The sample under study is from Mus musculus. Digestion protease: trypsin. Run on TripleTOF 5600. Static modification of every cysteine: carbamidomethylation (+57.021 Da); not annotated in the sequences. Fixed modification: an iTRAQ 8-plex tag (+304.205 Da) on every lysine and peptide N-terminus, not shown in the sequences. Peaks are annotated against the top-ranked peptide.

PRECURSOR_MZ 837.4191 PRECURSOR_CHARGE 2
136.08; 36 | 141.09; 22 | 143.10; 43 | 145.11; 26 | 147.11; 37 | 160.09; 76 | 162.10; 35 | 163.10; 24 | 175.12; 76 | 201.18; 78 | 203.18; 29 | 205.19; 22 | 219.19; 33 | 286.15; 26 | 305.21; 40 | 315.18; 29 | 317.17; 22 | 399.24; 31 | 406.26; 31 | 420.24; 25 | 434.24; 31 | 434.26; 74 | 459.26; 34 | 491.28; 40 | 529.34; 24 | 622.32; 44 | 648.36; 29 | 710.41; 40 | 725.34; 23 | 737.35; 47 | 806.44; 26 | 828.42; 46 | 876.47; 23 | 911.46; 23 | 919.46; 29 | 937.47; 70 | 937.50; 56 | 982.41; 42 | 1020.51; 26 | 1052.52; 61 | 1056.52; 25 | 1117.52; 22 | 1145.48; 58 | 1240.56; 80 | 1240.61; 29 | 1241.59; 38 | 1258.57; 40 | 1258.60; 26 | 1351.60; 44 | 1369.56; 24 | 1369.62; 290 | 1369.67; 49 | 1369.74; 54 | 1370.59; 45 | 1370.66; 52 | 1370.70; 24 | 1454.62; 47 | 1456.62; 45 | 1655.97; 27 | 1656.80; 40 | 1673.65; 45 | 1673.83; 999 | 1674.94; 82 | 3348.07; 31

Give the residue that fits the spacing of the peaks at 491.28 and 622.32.
Measured gap 131.04 versus residue mass 131.04: a match to methionine (M).

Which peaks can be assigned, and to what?
y1 +R 175.12; y4 +IIQ 529.34; y6 +NY 806.44; y7 +M 937.50; y8 +D 1052.52; y10 +GM 1240.56; b1 +E 434.26; b2 +G 491.28; b3 +M 622.32; b4 +D 737.35; b6 +MN 982.41; b7 +Y 1145.48; b8 +I 1258.57; y2-NH3 286.15; y3-NH3 399.24; a1 406.26; precursor-H2O²⁺ 828.42; precursor 1673.83; Imm-Y 136.08; whole tag 305.21

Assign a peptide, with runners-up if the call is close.
#1 EGMDMNYIIQR (99%)

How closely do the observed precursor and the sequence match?
The theoretical m/z is 837.4183, which gives an error of +1.0 ppm.

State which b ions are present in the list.
b1, b2, b3, b4, b6, b7 and b8.

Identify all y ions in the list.
y1, y4, y6, y7, y8 and y10.

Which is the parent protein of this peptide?
SAP30-binding protein (Sap30bp, Q02614), residues 145 to 155.